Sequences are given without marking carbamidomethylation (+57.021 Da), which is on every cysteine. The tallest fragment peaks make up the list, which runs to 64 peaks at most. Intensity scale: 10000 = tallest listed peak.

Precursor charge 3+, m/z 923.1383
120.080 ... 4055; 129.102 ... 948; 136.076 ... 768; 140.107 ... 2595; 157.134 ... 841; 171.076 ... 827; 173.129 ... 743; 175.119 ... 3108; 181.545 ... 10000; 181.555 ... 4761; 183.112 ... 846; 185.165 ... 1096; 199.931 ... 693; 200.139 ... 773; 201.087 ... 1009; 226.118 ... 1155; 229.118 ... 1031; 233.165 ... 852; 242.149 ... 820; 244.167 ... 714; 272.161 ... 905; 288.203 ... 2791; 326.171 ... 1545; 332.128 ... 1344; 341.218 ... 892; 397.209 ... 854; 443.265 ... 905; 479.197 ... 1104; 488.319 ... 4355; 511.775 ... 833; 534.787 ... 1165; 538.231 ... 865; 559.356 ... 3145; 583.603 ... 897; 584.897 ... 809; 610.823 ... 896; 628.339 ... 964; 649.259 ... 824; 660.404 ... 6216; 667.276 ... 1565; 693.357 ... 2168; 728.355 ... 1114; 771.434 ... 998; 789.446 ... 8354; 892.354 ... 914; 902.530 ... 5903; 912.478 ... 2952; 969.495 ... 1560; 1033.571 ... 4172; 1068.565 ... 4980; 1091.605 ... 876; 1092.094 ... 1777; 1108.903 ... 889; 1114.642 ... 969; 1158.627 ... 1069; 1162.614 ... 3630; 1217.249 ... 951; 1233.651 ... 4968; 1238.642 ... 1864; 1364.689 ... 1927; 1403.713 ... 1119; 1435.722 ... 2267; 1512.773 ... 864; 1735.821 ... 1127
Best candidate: VGAGDSQLK[+56.0262]GVSTFMAEMLETASILR 0.90
PTMs: propionylation on K9
Elemental formula: C119H199N31O40S2
Matched intensity: 61%
Cleavages seen: 15 of 25
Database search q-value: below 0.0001
Protein's organism: Homo sapiens
Order taken from the database: V1-L8, S12-F14, S23-I24
Peaks accounted for: 175.119: y(1) | 288.203: y(2) | 488.319: y(4) | 559.356: y(5) | 660.404: y(6) | 789.446: y(7) | 902.530: y(8) | 1033.571: y(9) | 1162.614: y(10) | 1233.651: y(11) | 1364.689: y(12) | 728.355: b(8) | 912.478: b(9) | 969.495: b(10) | 1068.565: b(11) | 534.787: b(11)++ | 1403.713: b(14) | 771.434: y(7)-H2O | 1238.642: b(13)-H2O | 693.357: b(14)-H2O++ | 129.102: a(2) | 200.139: a(3) | 201.087: internal AE | 242.149: internal QL | 272.161: internal ASI | 332.128: internal MAE | 341.218: internal K[+56.0262]GV | 479.197: internal FMAE | 120.080: F immonium

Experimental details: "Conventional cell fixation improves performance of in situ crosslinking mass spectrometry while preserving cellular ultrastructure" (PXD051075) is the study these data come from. Species in the dataset: Escherichia coli and Homo sapiens. Recorded for this sample: strain: A549; material: cells; treatment: no fixation; dose: 1 mM labeling reagent; time: 30 min labeling; medium: Ham's F-12K with 10% FBS. Proteolysis was carried out with trypsin. The measurements used Orbitrap Eclipse as the mass spectrometer and HCD for fragmentation.